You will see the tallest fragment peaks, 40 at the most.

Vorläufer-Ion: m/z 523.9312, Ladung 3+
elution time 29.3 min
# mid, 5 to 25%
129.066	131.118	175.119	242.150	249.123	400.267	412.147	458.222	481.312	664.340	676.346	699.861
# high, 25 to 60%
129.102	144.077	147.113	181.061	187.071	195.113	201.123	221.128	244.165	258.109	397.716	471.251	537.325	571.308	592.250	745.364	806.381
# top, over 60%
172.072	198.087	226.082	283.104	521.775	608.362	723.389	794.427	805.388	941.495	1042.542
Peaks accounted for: y1 at 147.113; y2 at 244.165; y3 at 400.267; y4 at 537.325; y5 at 608.362; y6 at 723.389; y7 at 794.427; y7(2+) at 397.716; y8 at 941.495; y8(2+) at 471.251; y9 at 1042.542; y9(2+) at 521.775; y10(2+) at 571.308; y12(2+) at 664.340; y13(2+) at 699.861; b1 at 172.072; y1-H2O at 129.102; b2-NH3 at 226.082; b3-NH3 at 283.104; b4-NH3 at 412.147; a1 at 144.077; AG internal at 129.066; GE internal at 187.071; VT internal at 201.123; TF-CO internal at 221.128; TF internal at 249.123; AGE internal at 258.109
Leading candidate: (carb)-QAGEVTFADAHRPK 99%
Molecular formula: C67H104N22O22 | Precursor mass error: +1.4 ppm | Observed mass: 1568.772 Da | Order not fixed by the main ion series: G3-E4

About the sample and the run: Material from Homo sapiens was analysed. Experimental condition: clinical group: histologically normal; time: adult; material: CD4+ T cells; extract: basic reversed-phase peptide fractionation; method: basic reversed-phase fractionation, LTQ Orbitrap Elite; fraction: 20. Peptides were produced with trypsin as the protease. Fragmentation used: HCD.